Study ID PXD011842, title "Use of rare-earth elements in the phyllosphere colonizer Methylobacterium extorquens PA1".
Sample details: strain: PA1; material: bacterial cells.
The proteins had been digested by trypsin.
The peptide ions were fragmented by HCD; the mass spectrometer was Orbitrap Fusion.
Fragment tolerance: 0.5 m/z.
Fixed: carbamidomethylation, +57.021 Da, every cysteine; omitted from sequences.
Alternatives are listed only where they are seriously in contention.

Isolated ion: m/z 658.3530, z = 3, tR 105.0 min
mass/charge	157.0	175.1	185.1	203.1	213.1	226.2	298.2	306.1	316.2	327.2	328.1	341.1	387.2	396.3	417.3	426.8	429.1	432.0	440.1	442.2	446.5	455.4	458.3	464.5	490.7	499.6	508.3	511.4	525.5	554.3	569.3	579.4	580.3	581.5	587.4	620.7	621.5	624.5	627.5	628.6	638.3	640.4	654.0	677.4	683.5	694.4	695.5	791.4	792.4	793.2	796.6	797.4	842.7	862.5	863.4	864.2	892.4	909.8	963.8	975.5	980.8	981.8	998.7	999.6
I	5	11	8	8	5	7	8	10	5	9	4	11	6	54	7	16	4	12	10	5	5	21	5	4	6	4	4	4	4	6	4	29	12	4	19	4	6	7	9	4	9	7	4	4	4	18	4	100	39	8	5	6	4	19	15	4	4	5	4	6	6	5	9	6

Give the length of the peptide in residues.
The peptide has 19 residues.

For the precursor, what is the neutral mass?
1972.037 Da, i.e. (m/z − 1.00728) × 3.

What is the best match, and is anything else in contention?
{"TTLINLLTGALAPDSGEMR": 0.99}

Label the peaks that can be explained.
y1 or a2: 175.1
b2: 203.1
b3: 316.2
y7 2+: 396.3
y3-H2O: 417.3
y8 2+: 432.0
b9-H2O 2+: 455.4
b5-H2O: 525.5
y5: 579.4
y5 isotope: 580.3
y6-NH3: 677.4
y6: 694.4
y6 isotope: 695.5
y7: 791.4
y7 isotope: 792.4
y8: 862.5
y9: 975.5
b10: 998.7
b10 isotope: 999.6

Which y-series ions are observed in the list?
y5, y6, y7, y8 and y9.